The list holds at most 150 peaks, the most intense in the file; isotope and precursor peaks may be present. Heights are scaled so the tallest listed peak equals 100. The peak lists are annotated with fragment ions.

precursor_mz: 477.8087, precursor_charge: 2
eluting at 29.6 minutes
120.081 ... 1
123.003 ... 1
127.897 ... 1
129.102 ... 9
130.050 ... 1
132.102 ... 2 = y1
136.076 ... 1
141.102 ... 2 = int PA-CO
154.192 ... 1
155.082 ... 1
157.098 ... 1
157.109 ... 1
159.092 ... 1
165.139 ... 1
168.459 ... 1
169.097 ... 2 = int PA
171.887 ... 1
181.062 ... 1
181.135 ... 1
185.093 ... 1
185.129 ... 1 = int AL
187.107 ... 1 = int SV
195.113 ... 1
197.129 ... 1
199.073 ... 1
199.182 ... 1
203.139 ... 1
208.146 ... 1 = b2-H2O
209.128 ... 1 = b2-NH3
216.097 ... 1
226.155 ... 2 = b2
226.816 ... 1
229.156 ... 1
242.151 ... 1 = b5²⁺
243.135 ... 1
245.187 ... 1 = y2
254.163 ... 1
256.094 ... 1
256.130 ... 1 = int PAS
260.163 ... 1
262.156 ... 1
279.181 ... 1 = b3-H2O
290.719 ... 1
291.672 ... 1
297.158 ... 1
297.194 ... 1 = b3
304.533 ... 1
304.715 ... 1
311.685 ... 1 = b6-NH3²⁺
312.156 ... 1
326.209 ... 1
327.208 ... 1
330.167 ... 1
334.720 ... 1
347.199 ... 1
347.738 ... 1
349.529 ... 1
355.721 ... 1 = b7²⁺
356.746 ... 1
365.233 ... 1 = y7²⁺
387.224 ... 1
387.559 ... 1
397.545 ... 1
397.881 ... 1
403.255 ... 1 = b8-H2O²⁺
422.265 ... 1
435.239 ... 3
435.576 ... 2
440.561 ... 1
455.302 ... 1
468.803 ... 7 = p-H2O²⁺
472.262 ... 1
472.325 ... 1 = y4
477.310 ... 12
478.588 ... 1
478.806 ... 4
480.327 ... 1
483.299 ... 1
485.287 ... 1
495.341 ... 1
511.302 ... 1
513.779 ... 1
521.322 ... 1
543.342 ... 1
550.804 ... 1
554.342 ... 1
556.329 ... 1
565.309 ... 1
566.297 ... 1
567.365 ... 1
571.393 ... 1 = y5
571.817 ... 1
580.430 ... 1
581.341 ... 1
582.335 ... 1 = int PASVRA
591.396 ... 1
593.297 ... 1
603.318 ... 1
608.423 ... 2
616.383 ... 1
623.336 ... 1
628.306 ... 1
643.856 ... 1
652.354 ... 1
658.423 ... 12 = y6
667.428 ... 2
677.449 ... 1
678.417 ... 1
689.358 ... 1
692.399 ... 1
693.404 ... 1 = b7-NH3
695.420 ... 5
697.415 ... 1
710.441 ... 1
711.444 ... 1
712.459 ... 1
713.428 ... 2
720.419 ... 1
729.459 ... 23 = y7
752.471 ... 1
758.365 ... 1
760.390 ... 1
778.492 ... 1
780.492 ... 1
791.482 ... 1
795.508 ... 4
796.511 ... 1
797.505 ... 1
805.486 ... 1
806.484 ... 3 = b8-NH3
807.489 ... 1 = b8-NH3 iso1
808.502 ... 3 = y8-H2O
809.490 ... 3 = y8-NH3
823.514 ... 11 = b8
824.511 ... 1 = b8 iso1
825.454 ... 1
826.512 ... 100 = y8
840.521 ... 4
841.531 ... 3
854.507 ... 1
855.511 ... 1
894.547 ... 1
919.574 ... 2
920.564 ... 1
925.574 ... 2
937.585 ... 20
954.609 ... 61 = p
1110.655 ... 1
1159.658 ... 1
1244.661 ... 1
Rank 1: KPASVRALL
Estimated confidence: 0.99
Calculated mass: 953.6022 Da | Intensity explained: 68% | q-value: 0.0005 | Protein: Mediator of RNA polymerase II transcription subunit 24 (MED24, O75448) | Residues: 484-492 | Species: Homo sapiens | Precursor neutral mass: 953.603 Da

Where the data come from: The sample under study is from Homo sapiens. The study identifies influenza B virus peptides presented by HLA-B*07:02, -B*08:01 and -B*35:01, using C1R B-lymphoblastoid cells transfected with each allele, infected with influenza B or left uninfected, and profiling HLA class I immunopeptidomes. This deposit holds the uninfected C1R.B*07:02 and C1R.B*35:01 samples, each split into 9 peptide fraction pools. Cryomilled cell lysis, HLA-I immunoaffinity purification with W6/32, acid elution, RP-HPLC fractionation pooled into 9 pools, iRT peptides spiked; DDA LC-MS/MS on Q Exactive Plus. Experimental condition: strain: C1R.B*07:02; material: B-lymphoblastoid cells; genotype: transfected with HLA-B*07:02; treatment: uninfected; extract: HLA class I peptides immunopurified with W6/32 antibody; fraction: pool 7. The samples were not digested with a protease.